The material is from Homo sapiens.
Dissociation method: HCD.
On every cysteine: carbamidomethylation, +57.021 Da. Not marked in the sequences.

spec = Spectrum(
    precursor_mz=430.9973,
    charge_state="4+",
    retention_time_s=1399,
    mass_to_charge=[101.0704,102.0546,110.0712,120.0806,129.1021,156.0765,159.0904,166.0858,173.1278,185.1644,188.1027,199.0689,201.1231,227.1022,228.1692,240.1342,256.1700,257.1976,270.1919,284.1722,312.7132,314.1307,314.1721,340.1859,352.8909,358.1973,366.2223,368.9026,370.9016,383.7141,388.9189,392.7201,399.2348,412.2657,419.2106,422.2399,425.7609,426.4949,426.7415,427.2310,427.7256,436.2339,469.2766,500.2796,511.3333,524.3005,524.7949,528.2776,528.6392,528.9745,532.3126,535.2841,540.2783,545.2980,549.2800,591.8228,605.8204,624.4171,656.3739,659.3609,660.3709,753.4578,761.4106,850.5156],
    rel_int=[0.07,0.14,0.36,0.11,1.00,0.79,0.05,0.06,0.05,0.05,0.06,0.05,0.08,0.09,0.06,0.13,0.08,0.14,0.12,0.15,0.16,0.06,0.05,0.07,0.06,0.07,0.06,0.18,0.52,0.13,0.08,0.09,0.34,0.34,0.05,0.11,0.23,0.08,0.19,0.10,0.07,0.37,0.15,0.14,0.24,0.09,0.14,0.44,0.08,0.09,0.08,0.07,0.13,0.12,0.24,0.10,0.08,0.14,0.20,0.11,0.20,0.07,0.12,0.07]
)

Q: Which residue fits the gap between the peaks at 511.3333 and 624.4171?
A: The spacing comes out at 113.0838. That corresponds to leucine or isoleucine (L/I), residue mass 113.0841.

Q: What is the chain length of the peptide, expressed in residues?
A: Length: 14 residues.

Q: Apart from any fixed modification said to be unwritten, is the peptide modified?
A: Negative.

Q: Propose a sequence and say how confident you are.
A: RLEEKQSPELVKKH (99%)

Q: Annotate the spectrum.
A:
  101.0704 imm Q
  102.0546 imm E
  110.0712 imm H
  156.0765 y1
  227.1022 internal-PE
  228.1692 internal-VK
  256.1700 y4 2+
  257.1976 internal-KK
  270.1919 b2
  284.1722 y2
  312.7132 y5 2+
  340.1859 internal-PEL
  383.7141 b6-H2O 2+
  392.7201 b6 2+
  399.2348 b3
  412.2657 y3
  425.7609 y7 2+
  426.4949 prec-H2O 4+
  426.7415 prec-NH3 4+
  427.2310 b7-H2O 2+
  427.7256 b7-NH3 2+
  436.2339 b7 2+
  469.2766 y8 2+
  500.2796 a4
  511.3333 y4
  524.3005 y9-H2O 2+
  524.7949 y9-NH3 2+
  528.2776 b4
  540.2783 b9-H2O 2+
  549.2800 b9 2+
  605.8204 b10 2+
  624.4171 y5
  656.3739 b5
  753.4578 y6
  850.5156 y7